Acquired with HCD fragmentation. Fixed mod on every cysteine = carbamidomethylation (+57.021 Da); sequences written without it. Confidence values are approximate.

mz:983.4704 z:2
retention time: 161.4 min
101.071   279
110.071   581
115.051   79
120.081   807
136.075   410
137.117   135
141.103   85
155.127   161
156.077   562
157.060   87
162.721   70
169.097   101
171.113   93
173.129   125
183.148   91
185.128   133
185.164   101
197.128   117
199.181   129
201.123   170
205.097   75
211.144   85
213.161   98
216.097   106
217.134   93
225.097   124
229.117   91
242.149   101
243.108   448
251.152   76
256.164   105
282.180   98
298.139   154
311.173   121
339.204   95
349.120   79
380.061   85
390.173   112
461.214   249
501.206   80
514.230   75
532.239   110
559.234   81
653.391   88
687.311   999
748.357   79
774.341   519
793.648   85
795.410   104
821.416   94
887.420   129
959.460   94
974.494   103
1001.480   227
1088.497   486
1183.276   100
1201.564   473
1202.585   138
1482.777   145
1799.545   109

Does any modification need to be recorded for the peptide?
Reportable modification: yes; oxidation on M6.

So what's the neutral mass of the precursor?
1964.926 Da = 2 × (m/z − 1.00728).

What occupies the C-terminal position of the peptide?
That is histidine (H).

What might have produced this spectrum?
LGFSNM[Oxidation]VLSNLSPEAFSH
Probability: 99%

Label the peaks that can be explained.
110.071 [imm H]; 120.081 [imm F]; 156.077 [y(1)]; 171.113 [b(2)]; 173.129 [int. LS-CO]; 185.164 [int. VL-CO]; 201.123 [int. LS]; 205.097 [int. GF]; 213.161 [int. VL]; 225.097 [y(2)-H2O]; 243.108 [y(2)]; 298.139 [int. PEA]; 349.120 [int. SNM[Oxidation]]; 390.173 [y(3)]; 461.214 [y(4)]; 532.239 [int. PEAFS]; 687.311 [y(6)]; 774.341 [y(7)]; 887.420 [y(8)]; 1001.480 [y(9)]; 1088.497 [y(10)]